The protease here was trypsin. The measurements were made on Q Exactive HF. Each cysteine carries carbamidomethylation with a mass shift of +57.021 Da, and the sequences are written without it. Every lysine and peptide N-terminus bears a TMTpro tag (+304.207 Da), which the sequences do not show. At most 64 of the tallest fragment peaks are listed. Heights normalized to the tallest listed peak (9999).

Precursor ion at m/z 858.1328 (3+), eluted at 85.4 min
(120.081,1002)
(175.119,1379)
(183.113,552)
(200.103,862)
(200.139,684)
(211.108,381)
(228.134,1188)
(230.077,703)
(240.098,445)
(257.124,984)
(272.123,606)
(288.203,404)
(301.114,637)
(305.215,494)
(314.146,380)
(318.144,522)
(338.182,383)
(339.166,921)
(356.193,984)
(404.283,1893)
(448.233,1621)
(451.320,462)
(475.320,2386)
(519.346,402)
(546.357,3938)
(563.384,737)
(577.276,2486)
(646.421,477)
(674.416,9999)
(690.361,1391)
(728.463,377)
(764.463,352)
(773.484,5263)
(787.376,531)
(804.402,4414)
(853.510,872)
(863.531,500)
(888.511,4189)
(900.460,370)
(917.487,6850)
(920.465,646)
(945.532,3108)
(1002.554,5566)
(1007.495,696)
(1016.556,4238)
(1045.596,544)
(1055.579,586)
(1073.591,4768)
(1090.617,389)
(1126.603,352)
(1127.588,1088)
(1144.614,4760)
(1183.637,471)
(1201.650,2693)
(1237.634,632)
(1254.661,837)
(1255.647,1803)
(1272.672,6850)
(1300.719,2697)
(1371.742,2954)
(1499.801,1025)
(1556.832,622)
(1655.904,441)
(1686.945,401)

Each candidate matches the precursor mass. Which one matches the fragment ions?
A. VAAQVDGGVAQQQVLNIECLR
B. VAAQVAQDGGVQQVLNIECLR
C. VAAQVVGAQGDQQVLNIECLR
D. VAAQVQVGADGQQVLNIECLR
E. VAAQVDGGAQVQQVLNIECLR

Answer: E, VAAQVDGGAQVQQVLNIECLR. Ion matches (b and y): 22 for A, 21 for B, 19 for C, 19 for D and 26 for E.

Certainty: 99%
Assigned peaks:
175.119,y1
288.203,y2
448.233,y3
577.276,y4
690.361,y5
804.402,y6
917.487,y7
1016.556,y8
1144.614,y9
1272.672,y10
1371.742,y11
1499.801,y12
900.460,y16++
404.283,b1
475.320,b2
546.357,b3
674.416,b4
773.484,b5
888.511,b6
945.532,b7
1002.554,b8
1073.591,b9
1201.650,b10
1300.719,b11
1556.832,b13
1655.904,b14
787.376,y6-NH3
1126.603,y9-H2O
1127.588,y9-NH3
1254.661,y10-H2O
1255.647,y10-NH3
1055.579,b9-H2O
1183.637,b10-H2O
646.421,a4
1045.596,a9
200.103,internal-AQ
200.139,internal-QV-CO
228.134,internal-QV
230.077,internal-DGG
257.124,internal-QQ
272.123,internal-VDG
301.114,internal-DGGA
314.146,internal-GGAQ
356.193,internal-QVQ
305.215,whole tag